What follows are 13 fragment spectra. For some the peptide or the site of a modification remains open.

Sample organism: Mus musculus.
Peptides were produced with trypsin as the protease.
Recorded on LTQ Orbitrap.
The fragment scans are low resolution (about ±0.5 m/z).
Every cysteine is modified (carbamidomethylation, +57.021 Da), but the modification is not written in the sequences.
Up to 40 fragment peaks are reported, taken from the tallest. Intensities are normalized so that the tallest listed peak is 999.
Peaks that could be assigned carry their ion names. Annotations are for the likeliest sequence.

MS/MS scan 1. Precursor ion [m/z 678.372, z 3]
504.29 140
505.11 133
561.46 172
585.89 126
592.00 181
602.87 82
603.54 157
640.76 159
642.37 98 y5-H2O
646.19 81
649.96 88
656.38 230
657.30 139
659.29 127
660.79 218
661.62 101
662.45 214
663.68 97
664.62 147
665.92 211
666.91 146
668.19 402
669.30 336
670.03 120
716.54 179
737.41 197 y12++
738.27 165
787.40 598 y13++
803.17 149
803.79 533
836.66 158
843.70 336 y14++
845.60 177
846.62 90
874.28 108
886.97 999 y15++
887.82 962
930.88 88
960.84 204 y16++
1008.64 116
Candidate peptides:
* IFSIVEQRLEASEEKVR (90%)
PTMs: none

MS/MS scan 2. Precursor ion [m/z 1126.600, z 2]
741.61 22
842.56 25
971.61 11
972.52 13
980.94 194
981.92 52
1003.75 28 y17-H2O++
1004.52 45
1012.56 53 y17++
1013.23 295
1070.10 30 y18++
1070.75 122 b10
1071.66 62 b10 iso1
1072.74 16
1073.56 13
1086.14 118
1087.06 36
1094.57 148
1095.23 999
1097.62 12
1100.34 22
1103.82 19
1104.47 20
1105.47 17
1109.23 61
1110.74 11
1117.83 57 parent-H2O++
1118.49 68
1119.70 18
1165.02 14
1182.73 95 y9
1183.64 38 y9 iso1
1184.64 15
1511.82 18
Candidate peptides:
* LDLAGRDLTDYLM[Oxidation]KILTER (60%)

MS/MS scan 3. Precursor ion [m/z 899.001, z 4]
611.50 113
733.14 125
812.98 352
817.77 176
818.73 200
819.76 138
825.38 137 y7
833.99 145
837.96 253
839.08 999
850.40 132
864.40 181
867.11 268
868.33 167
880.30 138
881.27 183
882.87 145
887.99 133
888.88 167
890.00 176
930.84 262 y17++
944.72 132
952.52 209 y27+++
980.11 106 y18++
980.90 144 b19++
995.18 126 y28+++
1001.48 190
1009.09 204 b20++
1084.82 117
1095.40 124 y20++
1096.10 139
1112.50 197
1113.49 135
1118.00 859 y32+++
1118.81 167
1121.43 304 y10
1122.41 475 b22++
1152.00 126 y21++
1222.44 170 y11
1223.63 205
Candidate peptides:
* ELPSALKSALSGHLETVILGLLKTPAQYDASELK (90%)
PTMs: none

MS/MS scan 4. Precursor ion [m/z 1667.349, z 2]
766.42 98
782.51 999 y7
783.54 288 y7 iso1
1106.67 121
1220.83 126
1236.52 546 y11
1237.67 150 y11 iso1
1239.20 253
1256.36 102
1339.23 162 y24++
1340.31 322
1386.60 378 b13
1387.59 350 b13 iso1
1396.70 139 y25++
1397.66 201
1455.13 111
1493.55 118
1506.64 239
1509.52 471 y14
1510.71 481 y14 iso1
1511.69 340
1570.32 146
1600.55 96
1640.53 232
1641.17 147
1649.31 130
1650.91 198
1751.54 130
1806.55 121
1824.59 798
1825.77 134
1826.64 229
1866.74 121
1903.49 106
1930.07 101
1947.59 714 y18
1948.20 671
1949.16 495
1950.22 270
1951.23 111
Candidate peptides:
* AGQAVDDFIEKLVPLLDTGDIIIDGGNSEYR (60%)

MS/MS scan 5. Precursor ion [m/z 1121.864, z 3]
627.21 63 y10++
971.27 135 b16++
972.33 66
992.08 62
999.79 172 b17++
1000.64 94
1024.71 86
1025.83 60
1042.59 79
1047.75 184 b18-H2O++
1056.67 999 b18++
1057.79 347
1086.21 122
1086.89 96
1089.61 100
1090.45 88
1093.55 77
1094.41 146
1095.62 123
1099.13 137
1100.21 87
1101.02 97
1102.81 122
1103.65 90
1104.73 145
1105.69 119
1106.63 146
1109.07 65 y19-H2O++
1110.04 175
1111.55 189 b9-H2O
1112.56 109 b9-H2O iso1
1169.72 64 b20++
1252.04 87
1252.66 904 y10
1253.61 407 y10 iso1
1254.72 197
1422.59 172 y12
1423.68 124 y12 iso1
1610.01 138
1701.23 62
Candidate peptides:
* VSDYEM[Oxidation]KLM[Oxidation]DLDVEQLGIPEQEYSCVIK (60%)

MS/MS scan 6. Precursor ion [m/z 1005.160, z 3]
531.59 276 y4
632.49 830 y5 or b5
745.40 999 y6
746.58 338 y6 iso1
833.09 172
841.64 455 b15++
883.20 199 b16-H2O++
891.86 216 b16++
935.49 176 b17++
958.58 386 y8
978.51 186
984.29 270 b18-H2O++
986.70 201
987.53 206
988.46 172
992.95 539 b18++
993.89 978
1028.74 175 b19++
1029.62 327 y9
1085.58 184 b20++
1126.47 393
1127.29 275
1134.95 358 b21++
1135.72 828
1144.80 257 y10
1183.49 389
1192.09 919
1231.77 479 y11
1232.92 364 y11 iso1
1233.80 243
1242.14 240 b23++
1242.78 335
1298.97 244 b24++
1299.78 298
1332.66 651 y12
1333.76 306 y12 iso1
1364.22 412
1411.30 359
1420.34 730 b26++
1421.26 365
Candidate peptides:
* IYKLNEDM[Oxidation]ACSVAGITSDANVLTNELR (90%)
PTMs: oxidation on M8

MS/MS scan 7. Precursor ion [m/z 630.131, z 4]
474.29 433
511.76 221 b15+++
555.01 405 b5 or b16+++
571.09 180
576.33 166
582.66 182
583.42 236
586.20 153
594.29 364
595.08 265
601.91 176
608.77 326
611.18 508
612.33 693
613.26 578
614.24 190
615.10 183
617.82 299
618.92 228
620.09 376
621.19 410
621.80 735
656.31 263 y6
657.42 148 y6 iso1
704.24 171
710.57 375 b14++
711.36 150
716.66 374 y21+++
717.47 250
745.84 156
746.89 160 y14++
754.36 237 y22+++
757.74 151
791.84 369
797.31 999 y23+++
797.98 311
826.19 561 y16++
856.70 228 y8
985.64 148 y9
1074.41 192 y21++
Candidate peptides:
* KELPSALKSALSGHLETVILGLLK (90%)
PTMs: none

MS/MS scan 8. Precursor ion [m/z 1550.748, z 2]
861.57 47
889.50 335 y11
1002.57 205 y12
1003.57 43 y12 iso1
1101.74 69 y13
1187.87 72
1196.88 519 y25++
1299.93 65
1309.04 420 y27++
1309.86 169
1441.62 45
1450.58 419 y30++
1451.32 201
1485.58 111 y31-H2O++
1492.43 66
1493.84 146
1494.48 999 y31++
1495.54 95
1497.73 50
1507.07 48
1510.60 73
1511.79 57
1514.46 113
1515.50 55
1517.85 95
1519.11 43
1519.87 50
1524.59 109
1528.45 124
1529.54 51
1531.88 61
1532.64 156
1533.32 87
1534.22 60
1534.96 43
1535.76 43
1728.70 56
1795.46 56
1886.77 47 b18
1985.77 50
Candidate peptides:
* [Acetyl]-ASPGEPQPPAPDTSSFDYLVIGGGSGGLASAR (90%)
PTMs: acetylation on the N-terminus

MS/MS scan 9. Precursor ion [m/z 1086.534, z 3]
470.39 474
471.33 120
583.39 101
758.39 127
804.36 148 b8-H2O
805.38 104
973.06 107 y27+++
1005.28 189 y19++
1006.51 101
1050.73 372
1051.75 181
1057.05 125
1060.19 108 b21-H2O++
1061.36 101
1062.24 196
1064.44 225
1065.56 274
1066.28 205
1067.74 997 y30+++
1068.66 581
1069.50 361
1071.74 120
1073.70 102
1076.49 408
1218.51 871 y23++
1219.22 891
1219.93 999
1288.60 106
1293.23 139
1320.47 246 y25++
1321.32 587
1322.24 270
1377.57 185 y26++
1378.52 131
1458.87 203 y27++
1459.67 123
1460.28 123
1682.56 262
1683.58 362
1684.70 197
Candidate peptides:
* GQGVYLGM[Oxidation]PGCLPAYDALAGEFIKASSIEAR (60%)

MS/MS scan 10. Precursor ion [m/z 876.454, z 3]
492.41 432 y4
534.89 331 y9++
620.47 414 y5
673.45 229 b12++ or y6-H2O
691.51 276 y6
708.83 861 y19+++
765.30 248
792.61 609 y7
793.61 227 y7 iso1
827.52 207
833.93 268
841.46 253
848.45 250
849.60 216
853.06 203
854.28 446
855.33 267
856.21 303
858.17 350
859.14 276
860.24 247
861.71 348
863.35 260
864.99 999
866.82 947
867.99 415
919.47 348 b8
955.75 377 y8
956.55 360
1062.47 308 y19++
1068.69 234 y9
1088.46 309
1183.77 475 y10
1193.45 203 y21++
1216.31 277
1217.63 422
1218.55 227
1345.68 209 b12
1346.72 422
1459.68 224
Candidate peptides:
* EIFDSRGNPTVEVDLYTAKGLFR (99%)
PTMs: none

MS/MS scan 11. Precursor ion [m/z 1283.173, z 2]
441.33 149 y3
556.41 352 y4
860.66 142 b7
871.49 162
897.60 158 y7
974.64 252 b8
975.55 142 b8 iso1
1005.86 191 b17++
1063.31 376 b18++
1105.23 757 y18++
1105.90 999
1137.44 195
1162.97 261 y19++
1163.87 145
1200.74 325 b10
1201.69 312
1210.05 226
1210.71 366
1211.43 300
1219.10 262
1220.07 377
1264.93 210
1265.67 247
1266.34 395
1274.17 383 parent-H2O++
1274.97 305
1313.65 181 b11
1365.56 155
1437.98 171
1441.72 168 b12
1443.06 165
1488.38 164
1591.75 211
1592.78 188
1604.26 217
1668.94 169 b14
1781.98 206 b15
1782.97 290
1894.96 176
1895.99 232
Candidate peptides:
* IKDAFERNPELQNLLLDDFFK (99%)
PTMs: none

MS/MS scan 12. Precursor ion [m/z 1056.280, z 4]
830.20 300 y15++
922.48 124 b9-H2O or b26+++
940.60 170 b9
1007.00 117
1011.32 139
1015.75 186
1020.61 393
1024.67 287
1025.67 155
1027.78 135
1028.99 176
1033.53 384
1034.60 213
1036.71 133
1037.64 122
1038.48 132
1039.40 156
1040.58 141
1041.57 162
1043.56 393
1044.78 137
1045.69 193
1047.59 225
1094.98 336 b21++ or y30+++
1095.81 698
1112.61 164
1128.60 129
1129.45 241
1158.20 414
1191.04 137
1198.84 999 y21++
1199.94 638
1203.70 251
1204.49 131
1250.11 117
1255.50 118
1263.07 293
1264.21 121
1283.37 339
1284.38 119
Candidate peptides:
* LSLEGDHSTPPSAYGSVKPYTNFDAERDALNIETAVKTK (90%)
PTMs: none

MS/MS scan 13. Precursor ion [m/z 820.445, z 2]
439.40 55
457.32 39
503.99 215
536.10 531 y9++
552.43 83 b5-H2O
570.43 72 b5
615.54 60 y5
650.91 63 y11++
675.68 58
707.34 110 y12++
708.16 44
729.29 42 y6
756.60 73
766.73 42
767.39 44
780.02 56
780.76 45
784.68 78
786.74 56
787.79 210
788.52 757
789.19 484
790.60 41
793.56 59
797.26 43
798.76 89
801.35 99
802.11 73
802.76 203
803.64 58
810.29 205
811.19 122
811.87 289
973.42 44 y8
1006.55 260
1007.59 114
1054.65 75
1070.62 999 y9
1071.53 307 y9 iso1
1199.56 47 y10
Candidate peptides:
* ILLTEPPM[Oxidation]NPTKNR (99%)
PTMs: oxidation on M8